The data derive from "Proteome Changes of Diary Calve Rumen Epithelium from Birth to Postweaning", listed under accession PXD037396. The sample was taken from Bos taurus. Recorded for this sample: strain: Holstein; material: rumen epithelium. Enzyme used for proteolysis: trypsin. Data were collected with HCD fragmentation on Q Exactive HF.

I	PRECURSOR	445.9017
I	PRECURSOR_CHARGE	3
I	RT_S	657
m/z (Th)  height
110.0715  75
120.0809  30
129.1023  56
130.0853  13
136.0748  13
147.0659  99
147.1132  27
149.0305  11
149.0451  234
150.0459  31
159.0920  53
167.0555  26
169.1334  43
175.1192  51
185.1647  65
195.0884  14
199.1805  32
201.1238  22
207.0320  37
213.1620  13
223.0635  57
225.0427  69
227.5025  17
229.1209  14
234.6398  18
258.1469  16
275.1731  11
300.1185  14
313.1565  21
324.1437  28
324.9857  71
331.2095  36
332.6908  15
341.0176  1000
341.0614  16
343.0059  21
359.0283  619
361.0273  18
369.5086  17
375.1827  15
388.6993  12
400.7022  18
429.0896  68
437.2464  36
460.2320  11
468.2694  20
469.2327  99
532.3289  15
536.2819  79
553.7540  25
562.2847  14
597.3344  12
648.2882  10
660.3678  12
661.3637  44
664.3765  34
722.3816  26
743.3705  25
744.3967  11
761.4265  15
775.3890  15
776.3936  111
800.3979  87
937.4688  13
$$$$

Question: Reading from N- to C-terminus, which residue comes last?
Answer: R, arginine.

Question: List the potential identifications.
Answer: VIWHGSSTHGVR - very strong

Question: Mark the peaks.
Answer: immonium H = 110.0715, immonium W = 159.0920, y1 = 175.1192, a2 = 185.1647, b2 = 213.1620, y4(2+) = 234.6398, y9(3+) = 313.1565, y3 = 331.2095, b7-H2O(2+) = 375.1827, y8(2+) = 400.7022, y9-H2O(2+) = 460.2320, y4 = 468.2694, y9(2+) = 469.2327, y10-NH3(2+) = 553.7540, y7 = 743.3705, y8 = 800.3979, y9 = 937.4688